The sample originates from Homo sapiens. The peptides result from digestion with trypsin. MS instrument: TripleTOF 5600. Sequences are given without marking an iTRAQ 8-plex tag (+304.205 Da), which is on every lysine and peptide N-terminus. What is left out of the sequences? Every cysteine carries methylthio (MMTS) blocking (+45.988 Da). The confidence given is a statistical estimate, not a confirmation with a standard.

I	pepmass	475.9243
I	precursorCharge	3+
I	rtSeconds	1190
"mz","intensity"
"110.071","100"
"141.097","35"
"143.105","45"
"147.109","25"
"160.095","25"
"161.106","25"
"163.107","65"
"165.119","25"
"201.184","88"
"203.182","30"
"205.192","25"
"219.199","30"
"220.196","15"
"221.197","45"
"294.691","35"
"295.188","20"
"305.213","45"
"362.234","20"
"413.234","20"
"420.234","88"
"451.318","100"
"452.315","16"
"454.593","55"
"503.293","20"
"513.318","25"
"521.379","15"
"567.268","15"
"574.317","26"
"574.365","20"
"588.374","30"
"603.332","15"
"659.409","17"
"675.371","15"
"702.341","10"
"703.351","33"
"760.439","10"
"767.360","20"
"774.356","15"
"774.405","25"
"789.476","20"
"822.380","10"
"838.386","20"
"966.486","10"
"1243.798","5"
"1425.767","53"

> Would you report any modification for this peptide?
Yes. Mods: oxidation on M2.

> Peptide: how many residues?
Length: 7 residues.

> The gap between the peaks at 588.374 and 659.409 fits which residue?
Gap: 71.035 | Match: alanine (A) | Residue mass: 71.037

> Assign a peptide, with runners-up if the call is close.
DM(ox)AEAHK
Posterior probability: 99%
Also possible: none found

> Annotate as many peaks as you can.
110.071 [H immonium], 294.691 [y2++], 305.213 [intact tag], 420.234 [b1], 451.318 [y1], 454.593 [prec-CH4SO+++], 567.268 [b2], 588.374 [y2], 659.409 [y3], 703.351 [b4-CH4SO], 767.360 [b4], 838.386 [b5]